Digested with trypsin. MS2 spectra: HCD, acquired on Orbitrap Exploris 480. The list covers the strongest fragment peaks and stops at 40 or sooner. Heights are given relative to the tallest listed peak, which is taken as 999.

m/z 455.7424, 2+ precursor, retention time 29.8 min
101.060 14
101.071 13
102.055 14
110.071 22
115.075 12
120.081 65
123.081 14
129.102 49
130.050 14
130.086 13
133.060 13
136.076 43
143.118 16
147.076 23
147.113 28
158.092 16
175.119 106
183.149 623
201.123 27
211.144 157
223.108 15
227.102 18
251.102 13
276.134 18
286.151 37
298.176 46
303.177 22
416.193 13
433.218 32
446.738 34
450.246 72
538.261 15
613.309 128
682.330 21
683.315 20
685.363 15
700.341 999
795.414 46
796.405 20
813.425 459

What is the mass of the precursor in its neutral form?
(m/z − 1.00728) × 2 = 909.470 Da.

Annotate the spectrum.
700.34 y5, 183.15 a2, 813.43 y6, 211.14 b2, 613.31 y4, 175.12 y1, 450.25 y3, 120.08 imm F, 298.18 b3, 795.41 y6-H2O, 136.08 imm Y, 286.15 y2-NH3, 446.74 parent-H2O++, 433.22 y3-NH3, 201.12 int. LS, 303.18 y2, 682.33 y5-H2O, 683.32 y5-NH3, 796.41 y6-NH3, 276.13 int. FQ, 158.09 y1-NH3, 223.11 int. SY-CO, 251.10 int. SY, 101.07 imm Q

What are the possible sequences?
PLSYFQR
Assignment confidence: secure

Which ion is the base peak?
Ion: y5. m/z: 700.341. Corresponds to the last 5 residues (SYFQR), charge 1+.

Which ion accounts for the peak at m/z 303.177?
The peak at m/z 303.177 comes from y2, that is, the last 2 residues (QR), charge 1+.